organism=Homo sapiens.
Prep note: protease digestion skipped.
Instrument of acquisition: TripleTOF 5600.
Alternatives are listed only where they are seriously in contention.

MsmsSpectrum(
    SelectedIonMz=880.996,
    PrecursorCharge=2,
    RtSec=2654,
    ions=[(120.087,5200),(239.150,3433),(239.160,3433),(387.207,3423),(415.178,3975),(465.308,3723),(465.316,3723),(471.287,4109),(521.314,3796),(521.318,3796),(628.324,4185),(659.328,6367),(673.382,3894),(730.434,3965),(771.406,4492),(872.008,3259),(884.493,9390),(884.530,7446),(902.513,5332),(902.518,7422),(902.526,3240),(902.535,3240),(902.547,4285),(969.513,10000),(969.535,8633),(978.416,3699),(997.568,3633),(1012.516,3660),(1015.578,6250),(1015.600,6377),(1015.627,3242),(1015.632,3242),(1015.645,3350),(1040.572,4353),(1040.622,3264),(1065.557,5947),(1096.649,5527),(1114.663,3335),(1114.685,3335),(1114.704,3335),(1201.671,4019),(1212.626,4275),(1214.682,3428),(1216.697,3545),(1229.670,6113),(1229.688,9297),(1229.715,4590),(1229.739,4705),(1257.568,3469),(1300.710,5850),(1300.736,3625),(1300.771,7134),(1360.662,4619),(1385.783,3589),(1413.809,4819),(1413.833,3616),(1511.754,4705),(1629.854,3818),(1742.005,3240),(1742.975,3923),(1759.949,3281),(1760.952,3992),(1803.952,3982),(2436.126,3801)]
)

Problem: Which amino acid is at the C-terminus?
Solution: Leucine or isoleucine (L/I).

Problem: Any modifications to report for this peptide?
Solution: No.

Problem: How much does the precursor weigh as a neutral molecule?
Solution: It is 1759.977 Da, since (m/z − 1.00728) × 2 gives that value.

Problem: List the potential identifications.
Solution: LFGNIKGATIVDALDTL
ID confidence: confident, 99%

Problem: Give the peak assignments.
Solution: 415.178 -> DALD internal | 730.434 -> b7 | 872.008 -> parent-18(2+) | 884.493 -> b9-18 | 902.513 -> b9 | 997.568 -> b10-18 | 1015.600 -> b10 | 1096.649 -> b11-18 | 1114.663 -> b11 | 1216.697 -> y12 | 1229.688 -> b12 | 1300.736 -> b13 | 1413.809 -> b14 | 1629.854 -> b16

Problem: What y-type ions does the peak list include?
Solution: y12.

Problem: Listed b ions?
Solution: b7, b9, b10, b11, b12, b13, b14 and b16.